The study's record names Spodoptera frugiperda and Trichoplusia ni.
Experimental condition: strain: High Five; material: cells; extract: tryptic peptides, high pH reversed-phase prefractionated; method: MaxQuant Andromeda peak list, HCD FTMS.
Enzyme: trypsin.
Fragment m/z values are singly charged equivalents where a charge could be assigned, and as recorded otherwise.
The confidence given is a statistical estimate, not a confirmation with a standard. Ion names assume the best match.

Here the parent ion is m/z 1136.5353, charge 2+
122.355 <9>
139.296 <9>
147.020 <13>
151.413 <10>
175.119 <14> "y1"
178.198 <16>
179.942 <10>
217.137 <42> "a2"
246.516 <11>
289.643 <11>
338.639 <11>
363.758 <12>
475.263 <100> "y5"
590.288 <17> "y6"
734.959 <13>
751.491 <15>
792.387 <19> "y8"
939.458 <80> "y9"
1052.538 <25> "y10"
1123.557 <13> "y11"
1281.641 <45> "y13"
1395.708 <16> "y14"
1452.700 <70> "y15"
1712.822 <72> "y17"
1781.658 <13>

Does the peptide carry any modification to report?
Yes, the following: deamidation on N17.

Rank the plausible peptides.
MINSNPYGNGTAIFTTN(+0.98)GATAR 99%

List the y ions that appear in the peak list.
y1, y5, y6, y8, y9, y10, y11, y13, y14, y15 and y17.

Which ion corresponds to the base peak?
m/z 475.263: y5, the last 5 residues (GATAR), charge 1+.

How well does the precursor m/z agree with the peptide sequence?
Expected m/z 1136.5368; deviation -1.3 ppm.